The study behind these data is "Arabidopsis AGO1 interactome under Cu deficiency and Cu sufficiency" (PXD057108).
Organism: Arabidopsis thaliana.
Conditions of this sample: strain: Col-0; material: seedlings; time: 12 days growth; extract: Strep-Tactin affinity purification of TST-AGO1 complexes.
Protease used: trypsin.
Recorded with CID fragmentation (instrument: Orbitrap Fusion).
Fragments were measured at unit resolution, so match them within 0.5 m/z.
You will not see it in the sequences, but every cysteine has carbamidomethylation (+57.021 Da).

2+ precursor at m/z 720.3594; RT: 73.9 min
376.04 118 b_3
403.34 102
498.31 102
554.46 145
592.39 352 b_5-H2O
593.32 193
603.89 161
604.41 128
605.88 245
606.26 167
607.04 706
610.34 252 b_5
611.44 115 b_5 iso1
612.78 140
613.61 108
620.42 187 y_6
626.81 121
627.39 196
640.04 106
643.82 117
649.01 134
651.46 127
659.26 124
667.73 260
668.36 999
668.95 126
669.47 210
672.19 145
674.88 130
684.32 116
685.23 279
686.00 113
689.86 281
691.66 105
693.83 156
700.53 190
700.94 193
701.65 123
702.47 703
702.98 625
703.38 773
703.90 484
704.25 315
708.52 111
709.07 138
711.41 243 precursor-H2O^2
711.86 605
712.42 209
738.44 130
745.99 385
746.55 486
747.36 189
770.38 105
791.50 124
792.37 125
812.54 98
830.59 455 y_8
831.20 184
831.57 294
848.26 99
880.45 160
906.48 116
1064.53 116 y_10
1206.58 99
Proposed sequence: EVFSFPLGNTLES
Confidence: fairly high
Modified residues: none | Mass error: +4.3 ppm | Matched intensity: 12% | Measured neutral mass: 1438.704 Da